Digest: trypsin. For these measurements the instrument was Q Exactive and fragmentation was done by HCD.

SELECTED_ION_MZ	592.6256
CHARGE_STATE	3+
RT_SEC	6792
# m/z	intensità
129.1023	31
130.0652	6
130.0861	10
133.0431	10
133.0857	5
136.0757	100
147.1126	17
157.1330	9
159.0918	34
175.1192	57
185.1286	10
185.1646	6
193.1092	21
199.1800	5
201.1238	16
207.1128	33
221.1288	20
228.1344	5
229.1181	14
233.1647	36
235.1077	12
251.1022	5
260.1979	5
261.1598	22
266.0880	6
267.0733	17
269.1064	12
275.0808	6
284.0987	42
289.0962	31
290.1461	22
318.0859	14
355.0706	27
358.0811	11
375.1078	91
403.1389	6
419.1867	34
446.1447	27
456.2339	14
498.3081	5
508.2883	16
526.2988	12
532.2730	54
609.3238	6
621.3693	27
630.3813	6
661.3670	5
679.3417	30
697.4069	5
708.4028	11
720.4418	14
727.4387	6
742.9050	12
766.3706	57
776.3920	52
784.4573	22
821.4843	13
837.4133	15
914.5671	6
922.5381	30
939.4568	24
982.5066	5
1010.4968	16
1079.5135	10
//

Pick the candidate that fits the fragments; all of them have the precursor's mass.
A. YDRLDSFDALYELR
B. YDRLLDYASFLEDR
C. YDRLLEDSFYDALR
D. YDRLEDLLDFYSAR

Option B. b and y ion matches: 1 for A, 11 for B, 2 for C and 1 for D.

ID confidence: secure, 99%
Explained peaks: 136.0757 imm. Y, 175.1192 y1, 251.1022 a2, 290.1461 y2, 419.1867 y3, 532.2730 y4, 661.3670 b5, 679.3417 y5, 766.3706 y6, 776.3920 b6, 837.4133 y7, 939.4568 b7, 982.5066 a8, 1010.4968 b8, 1079.5135 b9-H2O